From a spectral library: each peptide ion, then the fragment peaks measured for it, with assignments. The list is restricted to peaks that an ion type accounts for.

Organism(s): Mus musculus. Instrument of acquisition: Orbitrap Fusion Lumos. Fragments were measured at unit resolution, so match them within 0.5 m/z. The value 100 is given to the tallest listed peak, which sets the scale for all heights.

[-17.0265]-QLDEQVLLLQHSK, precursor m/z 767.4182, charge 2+
#1 340.17   100 [b3+]
#2 371.18   87 [y3+]
#3 225.16   76 [b2+]
#4 469.21   56 [b4+]
#5 129.08   56 [y1-H2O+]
#6 612.36   55 [y5+]
#7 838.42   53 [y7+]
#8 147.15   44 [y1+]
#9 197.18   43 [a2+]
#10 696.28   41 [b6+]
#11 725.44   38 [y6+]
#12 597.31   34 [b5+]
#13 312.25   33 [a3+]
#14 234.17   31 [y2+]
#15 216.17   30 [y2-H2O+]
#16 499.31   29 [y4+]
#17 323.12   27 [b3-NH3+]
#18 372.19   26 [y3+ 13C]
Estimated confidence: very strong